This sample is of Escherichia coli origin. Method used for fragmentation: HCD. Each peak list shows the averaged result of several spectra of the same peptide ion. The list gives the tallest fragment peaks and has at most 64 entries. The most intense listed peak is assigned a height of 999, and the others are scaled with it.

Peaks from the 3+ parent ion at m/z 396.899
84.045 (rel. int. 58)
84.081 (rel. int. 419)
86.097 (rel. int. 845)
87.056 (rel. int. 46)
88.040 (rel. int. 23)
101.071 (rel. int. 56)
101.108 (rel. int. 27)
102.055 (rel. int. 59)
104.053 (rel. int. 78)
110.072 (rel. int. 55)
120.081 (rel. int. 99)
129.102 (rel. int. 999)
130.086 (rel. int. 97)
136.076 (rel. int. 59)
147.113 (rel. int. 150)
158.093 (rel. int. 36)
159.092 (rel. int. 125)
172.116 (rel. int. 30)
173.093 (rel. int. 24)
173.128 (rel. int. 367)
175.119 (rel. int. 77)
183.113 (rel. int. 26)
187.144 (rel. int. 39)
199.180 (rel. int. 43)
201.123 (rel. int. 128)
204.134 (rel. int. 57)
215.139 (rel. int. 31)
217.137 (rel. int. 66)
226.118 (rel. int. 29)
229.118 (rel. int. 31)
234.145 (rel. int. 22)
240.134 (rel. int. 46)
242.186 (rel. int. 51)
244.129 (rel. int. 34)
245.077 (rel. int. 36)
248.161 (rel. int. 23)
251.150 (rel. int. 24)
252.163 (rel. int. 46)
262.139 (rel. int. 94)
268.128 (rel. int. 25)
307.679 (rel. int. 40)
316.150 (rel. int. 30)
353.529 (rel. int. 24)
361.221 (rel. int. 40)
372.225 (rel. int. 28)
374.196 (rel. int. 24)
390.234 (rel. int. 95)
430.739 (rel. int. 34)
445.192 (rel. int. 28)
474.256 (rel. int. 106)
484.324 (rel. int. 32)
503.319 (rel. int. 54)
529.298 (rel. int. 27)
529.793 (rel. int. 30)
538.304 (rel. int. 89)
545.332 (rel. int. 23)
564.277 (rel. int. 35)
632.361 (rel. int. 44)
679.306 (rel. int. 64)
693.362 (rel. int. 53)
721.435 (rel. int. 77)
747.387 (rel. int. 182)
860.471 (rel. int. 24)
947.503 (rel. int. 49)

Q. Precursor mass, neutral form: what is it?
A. The m/z less the proton mass (1.00728), all multiplied by 3, is 1187.675 Da.

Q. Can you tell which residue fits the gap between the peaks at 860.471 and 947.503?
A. A difference of 87.032 is observed; it matches serine (S), residue mass 87.032.

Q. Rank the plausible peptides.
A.
1. LKSLDEIKDK: 99%

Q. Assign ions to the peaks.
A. 147.113 = y1 +K, 262.139 = y2 +D, 390.234 = y3 +K, 503.319 = y4 +I, 252.163 = y4++, 632.361 = y5 +E, 747.387 = y6 +D, 374.196 = y6++, 860.471 = y7 +L, 430.739 = y7++, 947.503 = y8 +S, 474.256 = y8++, 538.304 = y9++ +K, 242.186 = b2 +LK, 129.102 = y1-H2O, 130.086 = y1-NH3, 244.129 = y2-H2O, 372.225 = y3-H2O, 307.679 = y5-H2O++, 529.298 = y9-H2O++, 529.793 = y9-NH3++, 316.150 = internal SLD, 445.192 = internal SLDE, 84.045 = imm. E-H2O, 84.081 = imm. K-NH3, 86.097 = imm. L/I, 88.040 = imm. D, 101.108 = imm. K, 102.055 = imm. E

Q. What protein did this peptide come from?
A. Superoxide dismutase [Cu-Zn] (sodC, P0AGD1), residues 133 to 142.

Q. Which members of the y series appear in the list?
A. y1, y2, y3, y4, y5, y6, y7, y8 and y9.

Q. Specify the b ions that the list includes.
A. b2.